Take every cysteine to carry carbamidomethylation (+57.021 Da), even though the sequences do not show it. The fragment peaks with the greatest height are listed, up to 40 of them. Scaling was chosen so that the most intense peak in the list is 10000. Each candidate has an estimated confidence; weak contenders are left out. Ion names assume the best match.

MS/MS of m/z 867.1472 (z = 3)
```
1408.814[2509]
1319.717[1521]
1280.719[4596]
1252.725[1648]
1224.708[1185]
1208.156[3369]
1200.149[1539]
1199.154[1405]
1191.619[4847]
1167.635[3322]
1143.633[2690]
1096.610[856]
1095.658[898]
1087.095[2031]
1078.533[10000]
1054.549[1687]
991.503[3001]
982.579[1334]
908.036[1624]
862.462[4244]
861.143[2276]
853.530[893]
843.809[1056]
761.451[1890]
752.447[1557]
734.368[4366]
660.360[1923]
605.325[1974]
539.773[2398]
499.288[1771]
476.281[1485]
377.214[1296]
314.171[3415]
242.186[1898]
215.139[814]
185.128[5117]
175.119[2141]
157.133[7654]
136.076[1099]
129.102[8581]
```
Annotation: 175.119 -> y1 +R | 377.214 -> y3 +TT | 476.281 -> y4 +V | 605.325 -> y5 +E | 734.368 -> y6 +E | 862.462 -> y7 +K | 991.503 -> y8 +E | 1078.533 -> y9 +S | 539.773 -> y9(2+) | 1191.619 -> y10 +I | 1319.717 -> y11 +K | 660.360 -> y11(2+) | 908.036 -> y15(2+) | 1087.095 -> y18(2+) +END | 1143.633 -> y19(2+) +L | 1208.156 -> y20(2+) +E | 185.128 -> b2 +AL | 314.171 -> b3 +E | 1054.549 -> b9 | 1167.635 -> b10 +L | 1280.719 -> b11 +L | 1408.814 -> b12 +K | 761.451 -> b13(2+) +I | 1199.154 -> y20-18(2+) | 752.447 -> b13-18(2+) | 157.133 -> a2 | 1252.725 -> a11 | 861.143 -> precursor-18(3+) | 242.186 -> int. LK
Peptide matches:
- ALELENDRLLLKISEKEEVTTR, 99%
Modifications: none | Theoretical neutral mass: 2598.4228 Da | Precursor mass error: -1.2 ppm | Share of listed intensity explained: 81% | Backbone bonds with an ion: 16 of 21 | Source protein: Lamin-B2 (LMNB2, Q03252)

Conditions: Species sampled: Homo sapiens. Sample conditions: clinical group: histologically normal; time: fetal; material: ovary; extract: basic reversed-phase peptide fractionation; method: basic reversed-phase fractionation, LTQ Orbitrap Elite; fraction: 12. Proteolysis was carried out with trypsin. These are HCD spectra.